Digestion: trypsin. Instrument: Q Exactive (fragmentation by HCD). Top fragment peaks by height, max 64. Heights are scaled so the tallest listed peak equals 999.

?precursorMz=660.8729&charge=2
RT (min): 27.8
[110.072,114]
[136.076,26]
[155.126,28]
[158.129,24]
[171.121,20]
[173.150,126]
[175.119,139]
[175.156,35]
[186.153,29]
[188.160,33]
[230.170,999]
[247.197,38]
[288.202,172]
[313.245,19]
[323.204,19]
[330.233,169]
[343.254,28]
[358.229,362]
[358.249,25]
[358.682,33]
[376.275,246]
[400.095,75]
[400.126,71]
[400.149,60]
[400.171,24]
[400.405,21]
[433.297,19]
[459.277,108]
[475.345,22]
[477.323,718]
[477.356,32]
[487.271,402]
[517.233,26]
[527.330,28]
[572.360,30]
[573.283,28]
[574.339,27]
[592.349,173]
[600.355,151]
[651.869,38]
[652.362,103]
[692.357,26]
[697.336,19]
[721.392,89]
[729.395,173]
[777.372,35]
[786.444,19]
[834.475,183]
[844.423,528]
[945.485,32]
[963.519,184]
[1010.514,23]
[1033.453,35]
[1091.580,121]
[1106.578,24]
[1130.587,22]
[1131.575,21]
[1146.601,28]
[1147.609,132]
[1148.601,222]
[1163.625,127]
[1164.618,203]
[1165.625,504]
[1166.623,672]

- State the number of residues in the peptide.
  Its length is 7 residues.

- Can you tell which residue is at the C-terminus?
  Lysine (K).

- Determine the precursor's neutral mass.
  Result 1319.731 Da; calc: (m/z − 1.00728) × 2.

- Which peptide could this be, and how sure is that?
  (tmt)-QELEDTK(tmt) (99%)

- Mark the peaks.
  376.275 = y1 | 477.323 = y2 | 592.349 = y3 | 721.392 = y4 | 834.475 = y5 | 963.519 = y6 | 358.229 = b1 | 487.271 = b2 | 600.355 = b3 | 729.395 = b4 | 844.423 = b5 | 574.339 = y3-18 | 330.233 = a1 | 459.277 = a2 | 572.360 = a3 | 651.869 = prec-18^2+ | 652.362 = prec-17^2+ | 230.170 = cleaved tag

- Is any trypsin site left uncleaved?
  It has none.

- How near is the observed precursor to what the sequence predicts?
  Taking 660.8742 as the calculated m/z, the error equals -2.0 ppm.